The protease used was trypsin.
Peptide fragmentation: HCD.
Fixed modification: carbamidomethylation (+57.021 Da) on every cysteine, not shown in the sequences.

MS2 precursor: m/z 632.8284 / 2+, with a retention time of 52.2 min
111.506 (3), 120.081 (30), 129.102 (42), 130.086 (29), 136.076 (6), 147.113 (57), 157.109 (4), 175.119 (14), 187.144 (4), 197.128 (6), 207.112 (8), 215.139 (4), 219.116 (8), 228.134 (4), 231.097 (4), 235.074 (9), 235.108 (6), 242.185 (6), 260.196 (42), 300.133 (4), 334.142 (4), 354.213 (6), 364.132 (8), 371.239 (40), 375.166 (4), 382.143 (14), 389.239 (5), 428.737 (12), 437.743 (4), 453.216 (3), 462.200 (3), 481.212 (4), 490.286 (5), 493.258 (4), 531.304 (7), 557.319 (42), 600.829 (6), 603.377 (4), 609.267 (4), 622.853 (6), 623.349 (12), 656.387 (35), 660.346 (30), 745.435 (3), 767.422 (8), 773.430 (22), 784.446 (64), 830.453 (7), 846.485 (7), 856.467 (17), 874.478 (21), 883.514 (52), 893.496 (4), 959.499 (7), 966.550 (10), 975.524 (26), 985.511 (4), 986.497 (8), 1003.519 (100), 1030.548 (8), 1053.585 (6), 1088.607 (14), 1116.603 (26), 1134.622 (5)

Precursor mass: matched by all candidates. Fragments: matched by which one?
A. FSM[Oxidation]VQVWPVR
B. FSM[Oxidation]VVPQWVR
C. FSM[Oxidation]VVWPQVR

Select A (FSM[Oxidation]VQVWPVR). Matched b and y ions: 11 for A, 7 for B and 7 for C.

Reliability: very high
Peak identities: y1 = 175.12; y3 = 371.24; y4 = 557.32; y5 = 656.39; y6 = 784.45; y7 = 883.51; y8 = 1030.55; b2 = 235.11; b3 = 382.14; b4 = 481.21; b5 = 609.27; y1-18 = 157.11; y3-17 = 354.21; y6-17 = 767.42; y8-64 = 966.55; y9-64 = 1053.59; b3-18 = 364.13; a2 = 207.11; a4 = 453.22; precursor-64^2 = 600.83; int. SM[Oxidation]V = 334.14; int. SM[Oxidation]VQ = 462.20; immonium F = 120.08